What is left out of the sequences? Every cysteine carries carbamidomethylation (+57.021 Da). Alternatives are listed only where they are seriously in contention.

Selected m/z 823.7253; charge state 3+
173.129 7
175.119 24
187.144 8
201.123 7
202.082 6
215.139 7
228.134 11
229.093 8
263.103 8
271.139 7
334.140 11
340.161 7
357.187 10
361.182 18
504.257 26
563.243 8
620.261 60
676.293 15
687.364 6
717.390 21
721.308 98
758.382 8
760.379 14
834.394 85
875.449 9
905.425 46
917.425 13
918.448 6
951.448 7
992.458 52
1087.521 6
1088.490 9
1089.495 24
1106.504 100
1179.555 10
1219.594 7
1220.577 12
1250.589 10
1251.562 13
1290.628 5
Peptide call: NNKFPSSAAFDAINSALTGSDADR
ID confidence: 99%
Not ruled out: none close
Cleavages seen: 14 of 23 | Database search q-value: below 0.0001 | Precursor neutral mass: 2468.154 Da
Peaks accounted for: 175.119 = y1, 187.144 = int LT-CO, 202.082 = int NS, 215.139 = int LT, 228.134 = int IN, 229.093 = b2, 263.103 = int FD, 334.140 = int AFD, 340.161 = b3-NH3, 357.187 = b3, 361.182 = y3, 504.257 = b4, 563.243 = y5, 620.261 = y6, 721.308 = y7, 834.394 = y8, 905.425 = y9, 992.458 = y10, 1088.490 = y11-H2O, 1089.495 = y11-NH3, 1106.504 = y11, 1179.555 = b11, 1219.594 = y12, 1250.589 = b12, 1290.628 = y13

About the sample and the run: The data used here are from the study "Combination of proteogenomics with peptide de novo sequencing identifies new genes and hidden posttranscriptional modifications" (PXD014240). The sample is from Sordaria macrospora. Recorded for this sample: strain: R19027 (wild type); genotype: wild type; genome: PRJNA391581; material: mycelium; time: 7 days; medium: BMM liquid medium; method: trypsin digestion, pH 8. Proteins were subjected to digestion with trypsin.